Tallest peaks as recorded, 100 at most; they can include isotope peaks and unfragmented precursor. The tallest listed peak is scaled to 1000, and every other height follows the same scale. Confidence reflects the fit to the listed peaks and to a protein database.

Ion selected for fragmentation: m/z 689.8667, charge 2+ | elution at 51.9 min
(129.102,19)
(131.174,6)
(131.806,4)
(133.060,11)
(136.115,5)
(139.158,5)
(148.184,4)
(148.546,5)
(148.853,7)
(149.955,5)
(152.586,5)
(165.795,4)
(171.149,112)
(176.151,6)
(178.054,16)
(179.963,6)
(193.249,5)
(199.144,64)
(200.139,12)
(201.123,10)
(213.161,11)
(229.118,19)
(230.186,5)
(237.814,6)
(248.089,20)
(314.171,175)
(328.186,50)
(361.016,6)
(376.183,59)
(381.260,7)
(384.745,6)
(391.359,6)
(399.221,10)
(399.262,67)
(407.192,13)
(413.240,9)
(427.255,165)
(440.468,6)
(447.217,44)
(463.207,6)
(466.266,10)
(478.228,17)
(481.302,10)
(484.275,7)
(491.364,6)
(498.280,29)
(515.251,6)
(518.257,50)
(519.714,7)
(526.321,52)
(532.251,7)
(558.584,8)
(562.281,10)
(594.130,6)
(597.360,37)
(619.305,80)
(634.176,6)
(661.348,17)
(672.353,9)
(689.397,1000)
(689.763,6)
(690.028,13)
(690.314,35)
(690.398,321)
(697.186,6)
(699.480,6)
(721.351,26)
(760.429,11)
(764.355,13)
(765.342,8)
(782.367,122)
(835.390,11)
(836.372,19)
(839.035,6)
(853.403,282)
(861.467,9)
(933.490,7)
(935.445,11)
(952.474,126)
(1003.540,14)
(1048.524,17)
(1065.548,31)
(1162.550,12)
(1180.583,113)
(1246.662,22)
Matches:
* VVDLVAYTAAKDN | almost certain, 99%
Formula: C61H99N15O21; Precursor mass error: +3.5 ppm; Bonds covered: 11 of 12; Source protein: Glyceraldehyde-3-phosphate dehydrogenase 1 (tdh1, P78958); Location: 324-336; Protein's organism: Schizosaccharomyces pombe; Residues whose order the peaks leave open: none
Peak identities: 853.403 -> y8; 314.171 -> b3; 427.255 -> b4; 952.474 -> y9; 782.367 -> y7; 1180.583 -> y11; 171.149 -> a2; 619.305 -> y6; 399.262 -> a4; 199.144 -> b2; 376.183 -> y3; 526.321 -> b5; 518.257 -> y5; 328.186 -> int VDL; 447.217 -> y4; 597.360 -> b6; 1065.548 -> y10; 1246.662 -> b12; 248.089 -> y2; 836.372 -> y8-NH3; 229.118 -> int DL; 1048.524 -> y10-NH3; 1003.540 -> b10; 764.355 -> y7-H2O; 407.192 -> int AYTA; 200.139 -> int AK; 213.161 -> int LV; 760.429 -> b7; 835.390 -> y8-H2O; 935.445 -> y9-NH3; 133.060 -> y1; 399.221 -> int DLVA; 201.123 -> int DL-CO; 861.467 -> b8; 765.342 -> y7-NH3

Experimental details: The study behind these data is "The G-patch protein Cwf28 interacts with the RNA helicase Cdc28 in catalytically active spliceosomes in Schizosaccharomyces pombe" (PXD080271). Sample: Schizosaccharomyces pombe. Recorded for this sample: strain: h- cwf28-TAP::KanMX4; genotype: Cwf28 C-terminally TAP-tagged; material: tandem affinity purification eluate from cells; treatment: bait: Cwf28-TAP; medium: YE + 5S, 32 °C; extract: tandem affinity purification, tryptic digest. The digestion used trypsin. Fragmentation was carried out by HCD, with LTQ Orbitrap Elite as the instrument.